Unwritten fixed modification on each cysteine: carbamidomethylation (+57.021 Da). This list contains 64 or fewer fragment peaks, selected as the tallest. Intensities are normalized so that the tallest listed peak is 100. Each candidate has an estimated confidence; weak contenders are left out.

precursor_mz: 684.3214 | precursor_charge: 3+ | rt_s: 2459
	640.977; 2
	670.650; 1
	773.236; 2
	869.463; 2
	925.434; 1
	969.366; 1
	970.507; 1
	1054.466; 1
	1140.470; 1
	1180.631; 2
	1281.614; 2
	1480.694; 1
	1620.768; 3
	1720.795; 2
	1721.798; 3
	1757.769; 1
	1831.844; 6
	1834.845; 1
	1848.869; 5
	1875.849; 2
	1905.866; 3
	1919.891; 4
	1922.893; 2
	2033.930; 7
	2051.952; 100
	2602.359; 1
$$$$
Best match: MAQTTSDVPITPAGVYSFK + a calcium ion in place of two protons (+37.947 Da) (site open) (confidence 0.40)
Observed mass: 2049.942 Da
Explained peaks:
| m/z | ion |
|---|---|
| 773.236 | b7 |
| 969.366 | b9 |
| 1720.795 | y16 |
| 1757.769 | b17 |
| 1831.844 | y17-NH3 |
| 1848.869 | y17 |
| 1919.891 | y18 |

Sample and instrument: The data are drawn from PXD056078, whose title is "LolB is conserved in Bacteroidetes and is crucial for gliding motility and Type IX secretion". Sample species: Flavobacterium johnsoniae. For digestion, trypsin was used. The instrument used was timsTOF Pro.